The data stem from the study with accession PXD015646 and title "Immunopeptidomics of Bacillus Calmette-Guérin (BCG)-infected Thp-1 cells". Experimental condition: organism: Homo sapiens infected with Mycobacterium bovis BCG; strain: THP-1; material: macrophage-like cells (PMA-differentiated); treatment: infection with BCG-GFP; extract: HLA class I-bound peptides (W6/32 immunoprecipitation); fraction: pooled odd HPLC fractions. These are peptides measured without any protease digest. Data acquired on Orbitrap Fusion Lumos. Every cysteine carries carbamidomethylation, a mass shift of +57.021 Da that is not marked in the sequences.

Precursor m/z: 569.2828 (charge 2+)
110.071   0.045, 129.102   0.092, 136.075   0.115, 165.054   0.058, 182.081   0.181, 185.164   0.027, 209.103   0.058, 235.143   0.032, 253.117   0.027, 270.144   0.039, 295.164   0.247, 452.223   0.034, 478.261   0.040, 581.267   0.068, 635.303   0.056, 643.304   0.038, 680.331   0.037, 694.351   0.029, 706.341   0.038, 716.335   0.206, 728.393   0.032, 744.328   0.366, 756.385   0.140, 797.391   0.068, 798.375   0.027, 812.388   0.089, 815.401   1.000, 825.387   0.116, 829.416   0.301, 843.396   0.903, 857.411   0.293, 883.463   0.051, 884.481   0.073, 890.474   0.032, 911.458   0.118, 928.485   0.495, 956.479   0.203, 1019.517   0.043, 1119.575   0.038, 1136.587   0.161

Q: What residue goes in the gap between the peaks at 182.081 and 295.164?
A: The match is leucine or isoleucine (L/I): gap 113.083, residue mass 113.084.

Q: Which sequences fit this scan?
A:
1. HAKDEYVLY (0.99)

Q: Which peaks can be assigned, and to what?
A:
182.081,y(1)
295.164,y(2)
209.103,b(2)
452.223,b(4)
581.267,b(5)
744.328,b(6)
843.396,b(7)
956.479,b(8)
825.387,b(7)-H2O
716.335,a(6)
815.401,a(7)
928.485,a(8)
110.071,imm. H
136.075,imm. Y

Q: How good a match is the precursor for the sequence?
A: Computed m/z 569.2824, giving +0.7 ppm error.

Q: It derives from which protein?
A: Junctional adhesion molecule-like (JAML, Q86YT9, Homo sapiens), residues 64 to 72.